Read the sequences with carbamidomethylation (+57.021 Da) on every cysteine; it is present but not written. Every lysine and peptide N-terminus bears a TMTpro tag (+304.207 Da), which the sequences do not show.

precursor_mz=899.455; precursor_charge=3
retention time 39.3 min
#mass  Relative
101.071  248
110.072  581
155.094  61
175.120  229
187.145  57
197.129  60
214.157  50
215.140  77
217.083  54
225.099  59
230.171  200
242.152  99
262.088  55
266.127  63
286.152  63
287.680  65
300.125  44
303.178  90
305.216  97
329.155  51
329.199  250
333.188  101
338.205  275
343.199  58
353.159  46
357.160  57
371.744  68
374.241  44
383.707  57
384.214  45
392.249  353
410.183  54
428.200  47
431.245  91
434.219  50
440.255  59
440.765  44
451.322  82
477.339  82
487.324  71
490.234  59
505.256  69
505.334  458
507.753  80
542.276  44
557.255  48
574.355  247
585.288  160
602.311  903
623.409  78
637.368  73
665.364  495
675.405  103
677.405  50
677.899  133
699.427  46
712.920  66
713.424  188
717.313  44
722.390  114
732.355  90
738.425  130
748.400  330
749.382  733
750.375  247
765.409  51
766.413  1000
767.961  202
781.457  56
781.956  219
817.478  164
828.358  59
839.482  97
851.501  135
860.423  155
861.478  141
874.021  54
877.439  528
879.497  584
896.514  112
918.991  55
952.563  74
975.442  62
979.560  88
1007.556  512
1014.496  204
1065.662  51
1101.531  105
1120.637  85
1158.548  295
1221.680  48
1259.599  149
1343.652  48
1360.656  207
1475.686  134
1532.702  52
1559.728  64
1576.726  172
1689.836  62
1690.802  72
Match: SICTLQITDTTGSHQFPAMQR (confident, 99%)
PTMs: only the fixed ones; Theoretical neutral mass: 2695.3383 Da; Backbone bonds with an ion: 20 of 20; Source protein: GTP-binding protein Di-Ras2 (Diras2, Q5PR73); Taxon: Mus musculus; Precursor neutral mass: 2695.343 Da; Order taken from the database: none
Peak identities: 766.413: b4, 602.311: y5, 749.382: y6, 879.497: b5, 110.072: immonium H, 877.439: y7, 1007.556: b6, 665.364: b3, 505.334: b2, 392.249: b1, 748.400: b4-H2O, 1158.548: y10, 101.071: immonium Q, 175.120: y1, 1360.656: y12, 1014.496: y8, 1576.726: y14, 585.288: y5-NH3, 860.423: y7-NH3, 1259.599: y11, 861.478: b5-H2O, 851.501: a5, 1475.686: y13, 1101.531: y9, 242.152: int. LQ, 305.216: whole tag, 303.178: y2, 732.355: y6-NH3, 979.560: a6, 1120.637: b7, 477.339: a2, 507.753: y8++, 215.140: int. TL, 637.368: a3, 487.324: b2-H2O, 505.256: y4, 286.152: y2-NH3, 266.127: int. HQ, 197.129: int. TL-H2O, 225.099: int. SH, 343.199: int. TLQ, 187.145: int. TL-CO, 262.088: int. CT, 410.183: int. GSHQ, 217.083: int. TD, 434.219: y3, 214.157: int. LQ-CO, 1221.680: b8, 428.200: int. PAMQ, 353.159: int. SHQ

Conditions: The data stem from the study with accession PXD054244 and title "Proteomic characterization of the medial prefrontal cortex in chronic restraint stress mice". The biological source of the sample is Mus musculus. Experimental condition: material: medial prefrontal cortex. The sample was digested using trypsin. Data acquired on Orbitrap Fusion Lumos.